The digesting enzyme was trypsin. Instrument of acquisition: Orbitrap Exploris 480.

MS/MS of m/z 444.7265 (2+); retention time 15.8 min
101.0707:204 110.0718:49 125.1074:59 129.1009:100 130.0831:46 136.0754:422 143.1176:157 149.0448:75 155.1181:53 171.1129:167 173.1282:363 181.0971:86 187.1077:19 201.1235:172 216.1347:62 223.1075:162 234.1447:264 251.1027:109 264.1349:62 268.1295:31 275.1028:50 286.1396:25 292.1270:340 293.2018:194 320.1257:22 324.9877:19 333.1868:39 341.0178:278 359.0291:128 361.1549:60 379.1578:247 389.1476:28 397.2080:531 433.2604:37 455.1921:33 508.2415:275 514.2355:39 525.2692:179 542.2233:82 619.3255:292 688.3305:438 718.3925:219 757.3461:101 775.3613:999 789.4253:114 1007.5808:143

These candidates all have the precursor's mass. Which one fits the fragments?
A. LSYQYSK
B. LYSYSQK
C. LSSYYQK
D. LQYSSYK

Answer: A

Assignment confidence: confident, 99%
Assignments: immonium Q at 101.0707 | y(1)-18 at 129.1009 | immonium Y at 136.0754 | a(2) at 173.1282 | b(2) at 201.1235 | y(2)-18 at 216.1347 | int. SY-28 at 223.1075 | y(2) at 234.1447 | int. SY at 251.1027 | int. YQ-28 at 264.1349 | int. YQ at 292.1270 | y(3) at 397.2080 | int. YQY at 455.1921 | y(4)-17 at 508.2415 | y(4) at 525.2692 | int. SYQY at 542.2233 | y(5) at 688.3305 | y(6)-18 at 757.3461 | y(6) at 775.3613